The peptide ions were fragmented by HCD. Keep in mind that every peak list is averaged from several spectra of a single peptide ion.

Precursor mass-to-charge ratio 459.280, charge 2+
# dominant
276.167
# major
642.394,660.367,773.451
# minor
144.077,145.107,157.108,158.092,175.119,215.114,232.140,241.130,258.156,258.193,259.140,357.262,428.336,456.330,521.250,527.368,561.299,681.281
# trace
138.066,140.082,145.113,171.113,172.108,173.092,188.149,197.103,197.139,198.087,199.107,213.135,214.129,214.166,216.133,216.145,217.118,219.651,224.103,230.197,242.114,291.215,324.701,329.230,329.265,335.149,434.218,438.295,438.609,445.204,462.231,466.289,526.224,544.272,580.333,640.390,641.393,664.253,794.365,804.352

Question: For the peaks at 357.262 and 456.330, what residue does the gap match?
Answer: The gap is 99.068, which matches valine (V), residue mass 99.068.

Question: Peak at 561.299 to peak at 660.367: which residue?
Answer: They sit 99.068 apart, and that matches valine (V) (residue mass 99.068).

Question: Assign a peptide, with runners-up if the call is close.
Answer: [iTRAQ4plex]-LVVADTR, 0.99

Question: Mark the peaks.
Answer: 145.107 tag ion, 157.108 y1-H2O, 158.092 y1-NH3, 171.113 internal VA, 175.119 y1, 230.197 a1, 258.156 y2-H2O, 258.193 b1, 259.140 y2-NH3, 276.167 y2, 329.265 a2, 357.262 b2, 428.336 a3, 445.204 y4-NH3, 456.330 b3, 462.231 y4, 527.368 b4, 544.272 y5-NH3, 561.299 y5, 642.394 b5, 660.367 y6

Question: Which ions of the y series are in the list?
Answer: y1, y2, y4, y5 and y6.